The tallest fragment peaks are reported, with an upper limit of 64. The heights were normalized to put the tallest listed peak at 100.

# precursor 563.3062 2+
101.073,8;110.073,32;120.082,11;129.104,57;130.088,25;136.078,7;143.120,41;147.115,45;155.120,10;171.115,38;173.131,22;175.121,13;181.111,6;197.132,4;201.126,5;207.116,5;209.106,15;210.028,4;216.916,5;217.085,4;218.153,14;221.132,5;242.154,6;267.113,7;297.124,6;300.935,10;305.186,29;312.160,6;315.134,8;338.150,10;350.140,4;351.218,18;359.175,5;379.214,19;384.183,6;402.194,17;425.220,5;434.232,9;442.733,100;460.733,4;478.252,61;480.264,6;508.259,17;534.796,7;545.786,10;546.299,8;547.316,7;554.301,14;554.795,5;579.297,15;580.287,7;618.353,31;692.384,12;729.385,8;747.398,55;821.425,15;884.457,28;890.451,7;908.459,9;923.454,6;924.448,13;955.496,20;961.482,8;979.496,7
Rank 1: GLAHEALESAK
Conf.: 0.99
Theoretical neutral mass: 1124.5826 Da
Share of listed intensity explained: 80%
Neutral mass: 1124.598 Da
Ion assignments: 147.115 (y1); 218.153 (y2); 305.186 (y3); 434.232 (y4); 547.316 (y5); 618.353 (y6); 747.398 (y7); 884.457 (y8); 442.733 (y8(2+)); 955.496 (y9); 478.252 (y9(2+)); 534.796 (y10(2+)); 171.115 (b2); 242.154 (b3); 379.214 (b4); 508.259 (b5); 579.297 (b6); 692.384 (b7); 821.425 (b8); 908.459 (b9); 979.496 (b10); 129.104 (y1-18); 130.088 (y1-17); 201.126 (y2-17); 729.385 (y7-18); 890.451 (b9-18); 961.482 (b10-18); 143.120 (a2); 351.218 (a4); 480.264 (a5); 554.301 (precursor-18(2+)); 554.795 (precursor-17(2+)); 181.111 (int(AH-28)); 209.106 (int(AH)); 217.085 (int(ES)); 267.113 (int(HE)); 338.150 (int(AHE)); 110.073 (imm(H))

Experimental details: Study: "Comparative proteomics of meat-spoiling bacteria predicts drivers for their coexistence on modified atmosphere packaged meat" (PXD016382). Conditions of this sample: material: bacterial cells; medium: meat simulation medium; time: exponential growth phase. Cleaved with trypsin. Acquired on Q Exactive HF-X with HCD.